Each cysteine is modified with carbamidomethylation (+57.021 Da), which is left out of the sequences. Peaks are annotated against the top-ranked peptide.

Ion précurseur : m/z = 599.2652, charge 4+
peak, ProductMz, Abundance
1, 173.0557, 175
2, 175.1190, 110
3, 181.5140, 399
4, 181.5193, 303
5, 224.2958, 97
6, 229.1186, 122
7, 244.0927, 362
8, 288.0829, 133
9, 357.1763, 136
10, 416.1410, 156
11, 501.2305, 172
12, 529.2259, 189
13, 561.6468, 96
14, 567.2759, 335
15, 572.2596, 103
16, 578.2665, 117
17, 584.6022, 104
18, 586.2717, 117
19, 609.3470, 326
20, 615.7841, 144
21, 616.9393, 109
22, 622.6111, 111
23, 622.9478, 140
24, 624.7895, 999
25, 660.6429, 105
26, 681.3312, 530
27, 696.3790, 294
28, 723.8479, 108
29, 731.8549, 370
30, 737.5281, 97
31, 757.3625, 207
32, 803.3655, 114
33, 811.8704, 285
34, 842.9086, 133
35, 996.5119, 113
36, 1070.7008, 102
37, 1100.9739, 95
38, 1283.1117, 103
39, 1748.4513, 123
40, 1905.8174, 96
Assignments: 175.1190 is y1+ +R | 609.3470 is y5+ | 696.3790 is y6+ +S | 567.2759 is y10++ | 624.7895 is y11++ +D | 681.3312 is y12++ +I | 731.8549 is y13++ +T | 811.8704 is y14++ +C | 622.6111 is y16+++ +DQ | 173.0557 is b2+ +GD | 288.0829 is b3+ +D | 416.1410 is b4+ +Q | 529.2259 is b5+ +I | 615.7841 is y11-H2O++ | 501.2305 is a5+ | 229.1186 is int(ID) | 244.0927 is int(DQ) | 357.1763 is int(DQI) | 622.9478 is y16+++ 13C
Peptide call: GDDQIDQCTIDNEGHSPSLHR - 99%
Mods: only the fixed ones | Molecular formula: C95H148N32O39S | Calculated mass: 2393.0302 Da | Share of listed intensity explained: 64% | Backbone bonds with an ion: 12 of 20 | Protein: PAS domain-containing protein (CHLRE_02g142166v5, A0A2K3E4J2) | Position in protein: 1312-1332 | Protein's organism: Chlamydomonas reinhardtii

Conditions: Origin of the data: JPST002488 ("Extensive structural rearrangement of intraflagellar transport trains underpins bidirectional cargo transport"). Taxon: Chlamydomonas reinhardtii. The study determines the structure of retrograde intraflagellar transport trains in Chlamydomonas cilia using cryo-electron tomography and in situ cross-linking mass spectrometry. Cilia from a temperature-sensitive dynein-2 mutant, shifted to the restrictive temperature to enrich retrograde trains, were cross-linked with DSSO during deciliation. Size-exclusion fractions of the digest were analysed by LC-MS in two independent preparations. The sample: strain: CC-4422 (dhc1b-3, mt+); genotype: dhc1b-3 temperature-sensitive dynein-2 heavy chain mutant; material: cilia; treatment: 34 °C for 10 hours, in situ DSSO cross-linking; medium: Tris-acetate-phosphate (TAP); extract: DSSO cross-linked peptides, size exclusion chromatography fraction; fraction: SEC C4. Cleavage enzyme: trypsin. Spectra from Orbitrap Eclipse.